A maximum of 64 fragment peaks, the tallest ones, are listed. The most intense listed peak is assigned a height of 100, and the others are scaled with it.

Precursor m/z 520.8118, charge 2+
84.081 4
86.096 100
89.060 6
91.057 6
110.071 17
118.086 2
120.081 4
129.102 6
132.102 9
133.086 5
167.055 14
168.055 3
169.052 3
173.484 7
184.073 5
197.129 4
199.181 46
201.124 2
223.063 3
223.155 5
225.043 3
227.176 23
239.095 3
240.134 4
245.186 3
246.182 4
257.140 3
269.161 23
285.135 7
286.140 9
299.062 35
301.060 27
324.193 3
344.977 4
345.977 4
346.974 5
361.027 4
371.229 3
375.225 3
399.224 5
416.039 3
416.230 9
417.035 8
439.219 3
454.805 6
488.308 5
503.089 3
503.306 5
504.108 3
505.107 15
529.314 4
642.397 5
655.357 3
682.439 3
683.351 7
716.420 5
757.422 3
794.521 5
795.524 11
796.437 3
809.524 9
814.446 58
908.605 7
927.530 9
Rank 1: LLGDLLFHI, secure, 99%
Elemental formula: C51H81N11O12; Precursor mass error: +2.3 ppm; Share of listed intensity explained: 55%; Cleavages seen: 8 of 8; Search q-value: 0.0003; Protein: Stalled ribosome sensor GCN1 (GCN1, Q92616); Position in protein: 1838-1846; Stretches of unproven order: none
Fragment ions:
mz,ion
86.096,imm. L/I
814.446,y7
199.181,a2
227.176,b2
269.161,y2
110.071,imm. H
286.140,internal LGD
416.230,y3
927.530,y8
132.102,y1
285.135,internal FH
399.224,b4
642.397,y5
529.314,y4
120.081,imm. F
796.437,y7-H2O
371.229,a4
257.140,internal FH-CO
757.422,y6

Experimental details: organism=Homo sapiens. Recorded for this sample: run type: fraction series; strain: SK-N-MC expressing HLA-A*02:01; material: cells; health: Ewing sarcoma; treatment: interferon gamma; dose: 100 IU/mL; time: 24 h; extract: HLA class I peptides (bb7.2 immunoprecipitation); fraction: 2. The experiment did not involve protease digestion of the sample. Spectra were recorded on Orbitrap Fusion using HCD fragmentation.